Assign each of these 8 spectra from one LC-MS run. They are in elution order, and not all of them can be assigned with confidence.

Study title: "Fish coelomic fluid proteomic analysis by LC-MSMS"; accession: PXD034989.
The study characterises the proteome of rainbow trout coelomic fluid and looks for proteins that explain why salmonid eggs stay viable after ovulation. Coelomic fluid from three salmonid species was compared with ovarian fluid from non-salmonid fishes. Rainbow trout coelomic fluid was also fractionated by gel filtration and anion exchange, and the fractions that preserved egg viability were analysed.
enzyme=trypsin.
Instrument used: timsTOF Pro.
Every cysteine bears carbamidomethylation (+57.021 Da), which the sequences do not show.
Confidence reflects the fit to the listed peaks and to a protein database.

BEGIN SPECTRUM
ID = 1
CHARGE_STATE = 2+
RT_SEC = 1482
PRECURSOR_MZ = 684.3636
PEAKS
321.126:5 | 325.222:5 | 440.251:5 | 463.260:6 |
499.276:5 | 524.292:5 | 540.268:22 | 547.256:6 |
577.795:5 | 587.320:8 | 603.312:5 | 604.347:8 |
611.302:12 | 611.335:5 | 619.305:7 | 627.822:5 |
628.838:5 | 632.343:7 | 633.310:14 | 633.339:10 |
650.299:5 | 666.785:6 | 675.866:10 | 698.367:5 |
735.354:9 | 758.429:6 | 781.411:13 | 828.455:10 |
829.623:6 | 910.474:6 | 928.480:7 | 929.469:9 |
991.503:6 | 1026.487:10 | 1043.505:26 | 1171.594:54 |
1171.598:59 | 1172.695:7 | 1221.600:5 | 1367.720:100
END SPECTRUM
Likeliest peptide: IMKDVGLAYTEK
Assignment confidence: fairly high, 90%
Formula: C61H102N14O19S | Matched intensity: 36% | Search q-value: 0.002
Assignments:
mz,ion
540.268,y4+
611.302,y5+
781.411,y7+
627.822,y11++
587.320,b5+
828.455,b8+
1221.600,b11+
619.305,y11-NH3++
1367.720,precursor+

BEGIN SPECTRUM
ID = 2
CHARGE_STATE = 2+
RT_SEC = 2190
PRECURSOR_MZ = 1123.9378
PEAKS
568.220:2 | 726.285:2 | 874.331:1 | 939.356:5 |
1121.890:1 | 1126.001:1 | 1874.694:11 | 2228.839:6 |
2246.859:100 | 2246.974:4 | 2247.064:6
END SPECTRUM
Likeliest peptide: TGDVPCDESTACLDGTTCCK
Assignment confidence: low, 60%
Alternatives: something else (low, 40%)
Assignments:
mz,ion
568.220,y4+
726.285,y6+
1874.694,y16+
874.331,b8+
2246.859,precursor+

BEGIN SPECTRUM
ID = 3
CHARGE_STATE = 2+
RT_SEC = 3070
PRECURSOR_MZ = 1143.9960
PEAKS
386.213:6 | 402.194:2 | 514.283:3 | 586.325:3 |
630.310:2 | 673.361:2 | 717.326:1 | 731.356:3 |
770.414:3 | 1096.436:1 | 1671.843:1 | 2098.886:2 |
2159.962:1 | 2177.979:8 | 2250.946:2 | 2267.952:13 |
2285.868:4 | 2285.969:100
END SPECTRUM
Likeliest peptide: STNVLDTTCNDDDYSSINPR
Assignment confidence: fairly high, 90%
Formula: C91H143N27O40S | Matched intensity: 13% | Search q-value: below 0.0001
Assignments:
mz,ion
386.213,y3+
586.325,y5+
673.361,y6+
2098.886,y18+
402.194,b4+
630.310,b6+
731.356,b7+

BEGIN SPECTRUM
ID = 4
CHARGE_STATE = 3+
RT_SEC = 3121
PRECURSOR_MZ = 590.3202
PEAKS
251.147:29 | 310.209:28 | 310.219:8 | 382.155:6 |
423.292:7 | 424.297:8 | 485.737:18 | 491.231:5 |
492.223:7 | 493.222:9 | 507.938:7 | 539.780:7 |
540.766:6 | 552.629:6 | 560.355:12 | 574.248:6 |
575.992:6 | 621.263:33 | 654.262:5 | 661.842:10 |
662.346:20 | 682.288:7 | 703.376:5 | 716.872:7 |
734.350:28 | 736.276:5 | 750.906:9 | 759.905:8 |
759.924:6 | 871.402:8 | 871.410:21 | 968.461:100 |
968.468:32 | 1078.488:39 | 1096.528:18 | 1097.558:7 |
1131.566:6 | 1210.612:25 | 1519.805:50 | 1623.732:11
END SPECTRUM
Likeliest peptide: LHPVLIQPHLEAMDR
Assignment confidence: high, 99%
Formula: C79H129N23O21S | Matched intensity: 51% | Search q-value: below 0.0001
Assignments:
mz,ion
492.223,y4+
621.263,y5+
734.350,y6+
871.410,y7+
968.461,y8+
1096.528,y9+
661.842,y11++
759.905,y13++
552.629,y14+++
251.147,b2+
560.355,b5+
1078.488,y9-H2O+
750.906,y13-H2O++
423.292,int PVLI

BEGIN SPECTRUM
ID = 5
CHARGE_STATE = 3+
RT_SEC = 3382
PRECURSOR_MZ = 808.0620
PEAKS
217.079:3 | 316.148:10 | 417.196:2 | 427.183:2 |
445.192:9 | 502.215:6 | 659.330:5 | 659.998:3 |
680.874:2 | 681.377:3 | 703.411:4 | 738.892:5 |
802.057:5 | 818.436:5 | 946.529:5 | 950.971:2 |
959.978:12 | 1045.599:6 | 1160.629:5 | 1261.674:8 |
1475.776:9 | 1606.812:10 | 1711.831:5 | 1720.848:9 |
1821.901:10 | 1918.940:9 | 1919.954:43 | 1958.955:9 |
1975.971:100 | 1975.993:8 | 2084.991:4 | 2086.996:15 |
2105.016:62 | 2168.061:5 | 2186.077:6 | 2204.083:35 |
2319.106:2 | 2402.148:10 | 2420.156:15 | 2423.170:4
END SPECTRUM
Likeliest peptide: TDIESPSGM[+15.9949]QVTDVKDNTITVR
Assignment confidence: fairly high, 90%
Formula: C99H168N28O40S | Matched intensity: 11% | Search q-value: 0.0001
Assignments:
mz,ion
703.411,y6+
818.436,y7+
946.529,y8+
1045.599,y9+
1160.629,y10+
1261.674,y11+
680.874,y12++
217.079,b2+
2084.991,b20-CH4SO+
802.057,precursor-H2O+++
681.377,y12++ M+1

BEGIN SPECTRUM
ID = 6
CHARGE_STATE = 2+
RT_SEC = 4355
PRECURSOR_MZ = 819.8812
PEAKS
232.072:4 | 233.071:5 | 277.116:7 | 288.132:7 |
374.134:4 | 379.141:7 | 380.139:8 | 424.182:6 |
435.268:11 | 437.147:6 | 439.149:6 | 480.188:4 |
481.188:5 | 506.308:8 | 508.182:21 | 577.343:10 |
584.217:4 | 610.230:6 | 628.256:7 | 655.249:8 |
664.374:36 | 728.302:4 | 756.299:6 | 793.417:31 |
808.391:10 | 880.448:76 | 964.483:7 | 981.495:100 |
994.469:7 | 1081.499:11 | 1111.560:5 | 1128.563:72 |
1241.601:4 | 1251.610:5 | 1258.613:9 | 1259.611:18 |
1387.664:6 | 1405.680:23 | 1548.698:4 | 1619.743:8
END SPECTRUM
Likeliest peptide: NSWGLSWGDQGYIR
Assignment confidence: fairly high, 90%
Formula: C74H103N21O22 | Matched intensity: 6% | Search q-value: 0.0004
Assignments:
mz,ion
808.391,y7+
994.469,y8+
1081.499,y9+
1251.610,y11+
Likely also present: ACFEFTSESAAFIR (2+), giving b3+ 379.141, y4+ 506.308, y5+ 577.343, y6+ 664.374, b6+ 756.299, y7+ 793.417, y8+ 880.448, y9+ 981.495, y10+ 1128.563

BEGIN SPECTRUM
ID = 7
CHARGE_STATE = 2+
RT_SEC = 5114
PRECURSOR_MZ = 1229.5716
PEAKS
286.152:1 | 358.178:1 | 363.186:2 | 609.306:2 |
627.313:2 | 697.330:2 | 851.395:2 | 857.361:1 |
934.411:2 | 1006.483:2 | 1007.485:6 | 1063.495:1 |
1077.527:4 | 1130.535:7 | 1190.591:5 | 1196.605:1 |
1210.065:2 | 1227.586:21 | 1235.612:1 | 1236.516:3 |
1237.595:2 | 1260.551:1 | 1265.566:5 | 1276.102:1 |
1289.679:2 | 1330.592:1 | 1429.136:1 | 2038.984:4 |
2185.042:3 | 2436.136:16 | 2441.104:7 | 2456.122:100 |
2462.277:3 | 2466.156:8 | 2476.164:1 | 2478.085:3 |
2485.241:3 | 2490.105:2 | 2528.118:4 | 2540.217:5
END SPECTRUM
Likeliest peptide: WVSTFTEFGCIPVSSAYYTDK
Assignment confidence: fairly high, 90%
Formula: C114H160N24O35S | Matched intensity: 6% | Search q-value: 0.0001
Assignments:
mz,ion
363.186,y3+
934.411,y8+
1130.535,y10+
286.152,b2+
851.395,b7+

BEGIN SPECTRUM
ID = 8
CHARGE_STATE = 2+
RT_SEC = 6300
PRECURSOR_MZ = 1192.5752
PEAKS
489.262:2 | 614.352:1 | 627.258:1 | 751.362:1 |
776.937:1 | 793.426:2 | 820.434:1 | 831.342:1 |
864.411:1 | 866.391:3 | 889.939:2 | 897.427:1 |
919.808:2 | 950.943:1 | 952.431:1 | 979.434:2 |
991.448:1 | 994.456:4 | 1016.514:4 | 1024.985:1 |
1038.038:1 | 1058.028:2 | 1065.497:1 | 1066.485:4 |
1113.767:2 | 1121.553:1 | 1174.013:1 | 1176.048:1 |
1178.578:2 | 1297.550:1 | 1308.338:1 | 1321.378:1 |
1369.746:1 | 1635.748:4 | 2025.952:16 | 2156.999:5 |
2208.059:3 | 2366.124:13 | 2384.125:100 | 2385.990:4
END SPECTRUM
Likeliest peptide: INMPLSCYQVLAQDCTTELK
Assignment confidence: fairly high, 90%
Formula: C101H166N26O34S3 | Matched intensity: 67% | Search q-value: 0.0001
Assignments:
mz,ion
751.362,y6+
866.391,y7+
994.456,y8+
1065.497,y9+
1178.578,y10+
2025.952,y17+
2156.999,y18+
979.434,b8+
2384.125,precursor+